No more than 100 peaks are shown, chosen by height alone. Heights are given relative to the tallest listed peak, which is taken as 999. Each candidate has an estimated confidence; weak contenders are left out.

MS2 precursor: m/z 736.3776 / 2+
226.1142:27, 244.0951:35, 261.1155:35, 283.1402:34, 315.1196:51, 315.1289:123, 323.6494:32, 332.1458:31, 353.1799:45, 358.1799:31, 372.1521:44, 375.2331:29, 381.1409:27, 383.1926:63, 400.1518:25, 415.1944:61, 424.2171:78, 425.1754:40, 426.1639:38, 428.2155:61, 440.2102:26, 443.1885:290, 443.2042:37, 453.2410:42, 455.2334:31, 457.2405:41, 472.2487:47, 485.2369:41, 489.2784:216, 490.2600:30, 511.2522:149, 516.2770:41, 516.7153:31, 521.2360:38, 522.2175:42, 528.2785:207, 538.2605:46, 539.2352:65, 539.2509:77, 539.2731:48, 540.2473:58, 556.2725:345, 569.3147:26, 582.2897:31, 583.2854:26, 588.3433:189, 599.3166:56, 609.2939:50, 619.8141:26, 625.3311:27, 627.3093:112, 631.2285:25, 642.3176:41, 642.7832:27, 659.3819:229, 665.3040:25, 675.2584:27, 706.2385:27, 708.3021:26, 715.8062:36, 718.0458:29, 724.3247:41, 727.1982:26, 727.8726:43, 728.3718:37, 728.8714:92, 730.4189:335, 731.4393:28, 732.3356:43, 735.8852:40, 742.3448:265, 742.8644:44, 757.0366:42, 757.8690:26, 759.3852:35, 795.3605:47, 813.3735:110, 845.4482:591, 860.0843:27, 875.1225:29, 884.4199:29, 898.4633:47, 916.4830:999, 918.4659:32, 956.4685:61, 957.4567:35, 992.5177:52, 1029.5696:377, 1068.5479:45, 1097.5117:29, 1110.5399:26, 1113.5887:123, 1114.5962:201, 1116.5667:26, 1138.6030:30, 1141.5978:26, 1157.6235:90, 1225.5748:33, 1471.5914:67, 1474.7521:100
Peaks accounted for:
- b4, 315.1289
- int GADQ, 372.1521
- y3, 375.2331
- a5, 415.1944
- b5-H2O, 425.1754
- b5-NH3, 426.1639
- int ADQI, 428.2155
- b5, 443.1885
- y4-NH3, 472.2487
- y4, 489.2784
- a6, 528.2785
- b6-H2O, 538.2605
- b6-NH3, 539.2509
- b6, 556.2725
- y5, 588.3433
- a7, 599.3166
- b7-H2O, 609.2939
- b7, 627.3093
- y6, 659.3819
- b8-H2O, 724.3247
- precursor-NH3++, 727.8726
- precursor-NH3++ 13C, 728.3718
- y7, 730.4189
- b8, 742.3448
- b9-H2O, 795.3605
- b9, 813.3735
- y8, 845.4482
- b10, 884.4199
- y9-H2O, 898.4633
- y9, 916.4830
- y10, 1029.5696
- b12, 1097.5117
- y11, 1157.6235
Peptide: AGADQIADAAVNLSR (confident)
Modified residues: none
Precursor mass error: -1.4 ppm
Explained intensity: 64%

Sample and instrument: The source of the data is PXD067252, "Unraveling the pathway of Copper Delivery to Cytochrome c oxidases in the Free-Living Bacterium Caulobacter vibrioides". Organism: Caulobacter vibrioides NA1000. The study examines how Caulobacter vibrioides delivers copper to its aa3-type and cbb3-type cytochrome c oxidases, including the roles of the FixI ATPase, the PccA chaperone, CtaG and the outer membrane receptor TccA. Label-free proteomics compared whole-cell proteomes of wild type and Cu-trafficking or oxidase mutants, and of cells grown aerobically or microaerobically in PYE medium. Sample conditions: strain: NA1000; material: whole cells. The protease used was trypsin. Spectrometer: timsTOF Pro.